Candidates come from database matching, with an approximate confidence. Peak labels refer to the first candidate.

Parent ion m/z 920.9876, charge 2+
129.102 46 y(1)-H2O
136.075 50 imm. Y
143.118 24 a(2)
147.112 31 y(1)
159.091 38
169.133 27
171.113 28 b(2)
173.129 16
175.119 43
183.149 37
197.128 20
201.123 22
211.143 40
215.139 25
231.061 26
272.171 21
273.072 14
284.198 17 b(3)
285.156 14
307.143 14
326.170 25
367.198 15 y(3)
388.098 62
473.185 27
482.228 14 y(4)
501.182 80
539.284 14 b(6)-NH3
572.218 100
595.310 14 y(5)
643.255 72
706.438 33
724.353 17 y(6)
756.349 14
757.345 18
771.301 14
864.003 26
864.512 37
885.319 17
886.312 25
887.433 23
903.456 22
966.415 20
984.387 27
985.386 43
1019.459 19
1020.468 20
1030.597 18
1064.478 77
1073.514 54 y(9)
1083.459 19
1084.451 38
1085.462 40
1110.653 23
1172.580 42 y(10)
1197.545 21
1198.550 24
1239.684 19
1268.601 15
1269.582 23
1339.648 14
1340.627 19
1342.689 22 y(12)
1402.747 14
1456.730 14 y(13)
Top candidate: GILTNGLVSVYELDYGK
How sure: 0.99
Modified residues: none; Elemental formula: C84H133N19O27; Calculated mass: 1839.9618 Da; Matched intensity: 22%; Bonds covered: 11 of 16; Protein: Tudor domain-containing protein 7 (Tdrd7, Q8K1H1); Location: 968-984; Species: Mus musculus; Precursor neutral mass: 1839.961 Da

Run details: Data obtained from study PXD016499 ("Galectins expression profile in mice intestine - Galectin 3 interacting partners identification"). Sampled organism(s): Mus musculus. Recorded for this sample: strain: C57BL/6; material: jejunum enterocytes. The proteins were cleaved with trypsin. Fragment ions were generated by HCD.